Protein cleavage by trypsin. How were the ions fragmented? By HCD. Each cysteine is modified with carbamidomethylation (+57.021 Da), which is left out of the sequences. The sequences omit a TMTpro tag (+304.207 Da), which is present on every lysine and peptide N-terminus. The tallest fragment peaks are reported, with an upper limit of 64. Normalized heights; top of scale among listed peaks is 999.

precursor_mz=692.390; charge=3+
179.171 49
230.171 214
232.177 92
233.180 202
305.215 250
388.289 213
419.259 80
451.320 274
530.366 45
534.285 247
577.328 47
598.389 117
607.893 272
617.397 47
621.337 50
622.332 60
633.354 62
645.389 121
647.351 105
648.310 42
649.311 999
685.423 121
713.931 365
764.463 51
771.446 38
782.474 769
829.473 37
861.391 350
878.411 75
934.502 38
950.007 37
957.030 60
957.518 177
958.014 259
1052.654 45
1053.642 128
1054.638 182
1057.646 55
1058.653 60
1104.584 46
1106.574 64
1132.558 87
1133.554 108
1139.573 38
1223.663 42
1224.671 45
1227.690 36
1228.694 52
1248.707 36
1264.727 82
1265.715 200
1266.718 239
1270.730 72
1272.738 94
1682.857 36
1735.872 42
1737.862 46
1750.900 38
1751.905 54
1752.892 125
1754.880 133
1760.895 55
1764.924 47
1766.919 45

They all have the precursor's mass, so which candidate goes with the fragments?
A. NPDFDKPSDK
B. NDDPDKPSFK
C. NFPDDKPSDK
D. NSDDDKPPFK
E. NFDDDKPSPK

It's B: NDDPDKPSFK. Compare the matched b and y ions: 2 for A, 12 for B, 2 for C, 3 for D and 2 for E.

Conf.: 99%
Peak assignments:
451.320	y(1) +K
598.389	y(2) +F
685.423	y(3) +S
782.474	y(4) +P
607.893	y(5)(2+) +K
713.931	y(7)(2+) +PD
771.446	y(8)(2+) +D
419.259	b(1) +N
534.285	b(2) +D
649.311	b(3) +D
861.391	b(5) +PD
647.351	b(6)(2+) +K
764.463	y(4)-H2O
530.366	int KP
617.397	int KPS
645.389	int PDK
829.473	int PDKPS
305.215	intact tag